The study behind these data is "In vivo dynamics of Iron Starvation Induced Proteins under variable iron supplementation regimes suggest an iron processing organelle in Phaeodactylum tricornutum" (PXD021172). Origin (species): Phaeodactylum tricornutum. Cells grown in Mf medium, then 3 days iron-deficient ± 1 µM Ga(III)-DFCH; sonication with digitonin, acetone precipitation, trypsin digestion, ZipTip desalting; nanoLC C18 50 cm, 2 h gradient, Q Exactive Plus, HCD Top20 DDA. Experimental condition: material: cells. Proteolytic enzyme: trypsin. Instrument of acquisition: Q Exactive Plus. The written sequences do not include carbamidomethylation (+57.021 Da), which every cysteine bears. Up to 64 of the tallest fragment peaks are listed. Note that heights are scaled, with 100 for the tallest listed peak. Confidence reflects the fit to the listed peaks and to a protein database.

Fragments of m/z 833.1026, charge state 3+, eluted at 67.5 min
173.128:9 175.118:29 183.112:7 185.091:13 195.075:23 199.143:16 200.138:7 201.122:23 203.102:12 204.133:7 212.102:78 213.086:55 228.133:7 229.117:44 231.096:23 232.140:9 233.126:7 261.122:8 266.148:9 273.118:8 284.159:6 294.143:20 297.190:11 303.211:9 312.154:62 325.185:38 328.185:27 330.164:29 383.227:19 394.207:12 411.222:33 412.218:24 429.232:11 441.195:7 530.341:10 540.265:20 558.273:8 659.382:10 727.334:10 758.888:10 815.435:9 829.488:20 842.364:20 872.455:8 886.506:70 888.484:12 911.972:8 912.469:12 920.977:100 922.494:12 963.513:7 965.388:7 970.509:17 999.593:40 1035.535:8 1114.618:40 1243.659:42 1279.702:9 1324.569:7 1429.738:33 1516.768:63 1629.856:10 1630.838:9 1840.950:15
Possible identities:
  ETVVEVPNISWEDIGGLEQVKR | 99%
Formula: C110H177N29O37
Theoretical neutral mass: 2496.2860 Da
Cleavages seen: 18 of 21
Protein match: Cell division cycle protein 48 (hCdc48, B5Y3R0)
Protein positions: 463-484
Species: Phaeodactylum tricornutum
Observed mass: 2496.286 Da
Assignments:
y1: 175.118
y2: 303.211
y4: 530.341
y5: 659.382
y7: 829.488
y8: 886.506
y9: 999.593
y10: 1114.618
y11: 1243.659
y12: 1429.738
y13: 1516.768
y13 2+: 758.888
y14: 1629.856
y14 2+: 815.435
y15 2+: 872.455
y16: 1840.950
y16 2+: 920.977
y17 2+: 970.509
b2: 231.096
b3: 330.164
b4: 429.232
b5: 558.273
y16-H2O 2+: 911.972
y16-NH3 2+: 912.469
b2-H2O: 213.086
b3-H2O: 312.154
b4-H2O: 411.222
b5-H2O: 540.265
b9-H2O: 963.513
a2: 203.102
int TV-CO: 173.128
int TV-H2O: 183.112
int VV: 199.143
int NI-CO: 200.138
int TV: 201.122
int PN: 212.102
int NI: 228.133
int VE: 229.117
int PNI: 325.185
int VVE: 328.185
int PNIS: 412.218
int PNISWE: 727.334